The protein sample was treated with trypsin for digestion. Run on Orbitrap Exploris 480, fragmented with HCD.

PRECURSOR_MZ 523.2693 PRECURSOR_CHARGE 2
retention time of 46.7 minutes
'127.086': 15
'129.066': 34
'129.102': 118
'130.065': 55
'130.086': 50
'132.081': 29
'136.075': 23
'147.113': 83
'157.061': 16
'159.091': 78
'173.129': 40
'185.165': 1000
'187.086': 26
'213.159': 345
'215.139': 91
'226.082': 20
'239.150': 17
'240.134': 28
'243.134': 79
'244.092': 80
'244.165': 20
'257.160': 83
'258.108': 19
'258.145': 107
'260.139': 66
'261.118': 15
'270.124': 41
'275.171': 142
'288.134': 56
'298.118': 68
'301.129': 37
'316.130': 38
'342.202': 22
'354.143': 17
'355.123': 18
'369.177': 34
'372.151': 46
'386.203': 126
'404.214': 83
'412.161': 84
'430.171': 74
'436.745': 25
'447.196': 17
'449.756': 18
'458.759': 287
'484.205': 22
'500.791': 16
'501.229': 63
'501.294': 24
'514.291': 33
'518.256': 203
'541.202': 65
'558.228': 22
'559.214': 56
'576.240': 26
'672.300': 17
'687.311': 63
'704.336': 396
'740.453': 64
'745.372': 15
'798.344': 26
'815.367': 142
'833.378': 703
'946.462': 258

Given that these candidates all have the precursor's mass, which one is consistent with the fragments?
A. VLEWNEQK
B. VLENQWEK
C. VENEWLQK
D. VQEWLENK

Option A, VLEWNEQK.

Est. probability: 0.99
Peak assignments:
a2	185.165
y6	833.378
y5	704.336
b2	213.159
y7	946.462
y4	518.256
y2	275.171
y6-H2O	815.367
y3-H2O	386.203
y1-H2O	129.102
y2-NH3	258.145
LE-CO internal	215.139
EWN-H2O internal	412.161
y3	404.214
y1	147.113
y2-H2O	257.160
NE internal	244.092
LE internal	243.134
immonium W	159.091
EWN internal	430.171
EW-H2O internal	298.118
y5-NH3	687.311
y4-NH3	501.229
EW-CO internal	288.134
EWNE internal	559.214
y1-NH3	130.086
NEQ internal	372.151
EW internal	316.130
WN internal	301.129
WNEQ internal	558.228
b3	342.202
NE-H2O internal	226.082
EQ internal	258.108
NEQ-H2O internal	354.143